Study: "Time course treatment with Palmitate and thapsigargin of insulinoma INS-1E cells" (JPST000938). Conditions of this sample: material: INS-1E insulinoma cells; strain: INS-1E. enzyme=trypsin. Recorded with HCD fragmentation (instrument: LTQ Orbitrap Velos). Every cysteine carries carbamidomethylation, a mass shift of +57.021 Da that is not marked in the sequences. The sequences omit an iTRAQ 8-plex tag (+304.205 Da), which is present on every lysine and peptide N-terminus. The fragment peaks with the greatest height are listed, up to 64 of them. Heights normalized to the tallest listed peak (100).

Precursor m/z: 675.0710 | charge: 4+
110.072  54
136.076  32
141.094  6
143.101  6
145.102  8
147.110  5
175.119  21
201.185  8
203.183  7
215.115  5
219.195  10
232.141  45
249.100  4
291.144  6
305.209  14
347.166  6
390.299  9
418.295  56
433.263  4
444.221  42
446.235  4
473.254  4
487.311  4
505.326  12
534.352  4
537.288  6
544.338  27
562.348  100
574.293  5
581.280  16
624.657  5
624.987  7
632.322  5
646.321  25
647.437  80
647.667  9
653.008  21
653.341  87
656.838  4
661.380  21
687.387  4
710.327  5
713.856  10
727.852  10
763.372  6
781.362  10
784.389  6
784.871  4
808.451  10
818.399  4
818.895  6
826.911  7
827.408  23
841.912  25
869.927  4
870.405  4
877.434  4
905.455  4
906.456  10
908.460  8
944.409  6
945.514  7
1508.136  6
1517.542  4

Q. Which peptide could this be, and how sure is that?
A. LQDFHQW(+31.99)YLDAYAEHPDGR (90%)

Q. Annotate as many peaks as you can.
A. b(1) = 418.30, imm. H = 110.07, y(2) = 232.14, y(4) = 444.22, imm. Y = 136.08, b(7)²⁺ = 646.32, b(10)²⁺ = 841.91, b(3) = 661.38, y(1) = 175.12, y(5) = 581.28, intact tag = 305.21, b(4) = 808.45, b(8)²⁺ = 727.85, y(7) = 781.36, a(1) = 390.30, b(5) = 945.51, y(5)²⁺ = 291.14, y(3) = 347.17, y(8) = 944.41, b(9)²⁺ = 784.39, b(6)²⁺ = 537.29, y(2)-NH3 = 215.12, y(6) = 710.33, b(11)²⁺ = 877.43, b(5)²⁺ = 473.25

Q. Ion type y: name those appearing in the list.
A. y1, y2, y3, y4, y5, y6, y7 and y8.

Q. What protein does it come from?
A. Condensin-2 complex subunit H2 (Ncaph2, Q4V8I2, Rattus norvegicus), residues 298 to 316; it is shared, with other genes numbering 1.

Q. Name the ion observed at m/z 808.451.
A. Ion b(4) is the peak at m/z 808.451: the first 4 residues (LQDF), charge 1+.

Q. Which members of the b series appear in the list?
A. b1, b3, b4, b5, b6, b7, b8, b9, b10 and b11.